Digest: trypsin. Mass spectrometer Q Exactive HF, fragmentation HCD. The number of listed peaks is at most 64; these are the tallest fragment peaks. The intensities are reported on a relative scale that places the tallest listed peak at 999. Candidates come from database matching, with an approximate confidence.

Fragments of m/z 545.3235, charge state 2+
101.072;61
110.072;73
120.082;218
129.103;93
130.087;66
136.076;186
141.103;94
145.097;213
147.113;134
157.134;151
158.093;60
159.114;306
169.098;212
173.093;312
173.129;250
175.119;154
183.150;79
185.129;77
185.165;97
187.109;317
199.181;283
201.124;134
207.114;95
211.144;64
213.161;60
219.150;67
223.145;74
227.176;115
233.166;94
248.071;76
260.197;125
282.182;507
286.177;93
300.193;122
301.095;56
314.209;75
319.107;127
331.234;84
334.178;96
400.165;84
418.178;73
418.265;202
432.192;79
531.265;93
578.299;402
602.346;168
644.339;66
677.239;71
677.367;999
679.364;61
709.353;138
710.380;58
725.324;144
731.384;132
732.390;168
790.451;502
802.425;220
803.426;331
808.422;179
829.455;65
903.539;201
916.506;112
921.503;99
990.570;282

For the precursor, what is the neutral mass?
The value is 1088.632 Da, the product of (m/z − 1.00728) and 2.

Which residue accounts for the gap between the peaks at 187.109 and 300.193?
It works out to 113.084, which fits leucine or isoleucine (L/I) (residue mass 113.084).

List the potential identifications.
1) VSLIVC(+57.02)SALK - 99%

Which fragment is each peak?
y1-H2O = 129.103, y1-NH3 = 130.087, y1 = 147.113, internal AL-CO = 157.134, a2 = 159.114, b2-H2O = 169.098, internal SL-CO = 173.129, internal AL = 185.129, internal IV-CO = 185.165, b2 = 187.109, internal LI-CO = 199.181, internal SL = 201.124, internal IV = 213.161, internal LI = 227.176, internal C(+57.02)S = 248.071, y2 = 260.197, b3-H2O = 282.182, b3 = 300.193, internal C(+57.02)SA-H2O = 301.095, y3-NH3 = 314.209, internal C(+57.02)SA = 319.107, y3 = 331.234, internal VC(+57.02)SA = 418.178, y4 = 418.265, internal C(+57.02)SAL = 432.192, y5 = 578.299, y6 = 677.367, y7 = 790.451, y8 = 903.539, y9 = 990.570

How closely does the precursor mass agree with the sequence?
The calculated value is m/z 545.3205, and the resulting error is +5.6 ppm.

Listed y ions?
y1, y2, y3, y4, y5, y6, y7, y8 and y9.

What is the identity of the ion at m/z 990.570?
The peak at m/z 990.570 is the ion y9, which here means the last 9 residues (SLIVCSALK), charge 1+.